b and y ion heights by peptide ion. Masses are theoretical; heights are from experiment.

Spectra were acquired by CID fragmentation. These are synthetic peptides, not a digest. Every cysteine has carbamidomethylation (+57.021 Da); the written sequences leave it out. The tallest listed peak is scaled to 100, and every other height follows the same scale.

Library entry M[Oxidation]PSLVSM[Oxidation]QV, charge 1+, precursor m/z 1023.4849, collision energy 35
332.127 / 1 = b3,
393.180 / 12 = y3,
445.212 / 15 = b4,
480.212 / 79 = y4,
544.280 / 100 = b5,
579.281 / 33 = y5,
631.312 / 22 = b6,
692.365 / 42 = y6,
778.347 / 41 = b7,
779.397 / 40 = y7,
876.450 / 8 = y8,
906.406 / 90 = b8

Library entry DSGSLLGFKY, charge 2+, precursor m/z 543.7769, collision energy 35
182.081 / 39 = y1,
203.066 / 8 = b2,
310.176 / 63 = y2,
347.120 / 6 = b4,
414.237 / 3 = y7^2+,
442.747 / 21 = y8^2+,
453.240 / 28 = b9^2+,
457.245 / 11 = y3,
460.204 / 13 = b5,
486.263 / 3 = y9^2+,
514.266 / 64 = y4,
573.288 / 48 = b6,
627.350 / 33 = y5,
630.309 / 8 = b7,
740.434 / 10 = y6,
777.378 / 70 = b8,
827.466 / 6 = y7,
884.488 / 21 = y8,
905.473 / 100 = b9

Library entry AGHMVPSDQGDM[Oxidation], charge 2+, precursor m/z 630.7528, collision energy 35
266.125 / 2 = b3,
281.080 / 2 = y2,
338.102 / 4 = y3,
397.165 / 8 = b4,
398.176 / 2 = b8^2+,
466.160 / 7 = y4,
490.716 / 3 = b10^2+,
496.234 / 97 = b5,
548.230 / 3 = b11^2+,
566.724 / 4 = y10^2+,
581.187 / 8 = y5,
593.286 / 6 = b6,
595.234 / 5 = y11^2+,
668.219 / 2 = y6,
680.318 / 5 = b7,
765.272 / 100 = y7,
795.345 / 12 = b8,
864.340 / 4 = y8,
923.404 / 9 = b9,
980.425 / 3 = b10,
995.381 / 1 = y9,
1095.452 / 8 = b11

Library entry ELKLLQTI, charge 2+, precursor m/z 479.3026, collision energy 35
233.150 / 80 = y2,
243.134 / 15 = b2,
358.239 / 95 = y6^2+,
361.208 / 45 = y3,
363.231 / 10 = b6^2+,
371.229 / 10 = b3,
414.781 / 95 = y7^2+,
587.376 / 15 = y5,
597.397 / 10 = b5,
715.471 / 100 = y6,
725.456 / 20 = b6,
826.503 / 20 = b7,
828.555 / 15 = y7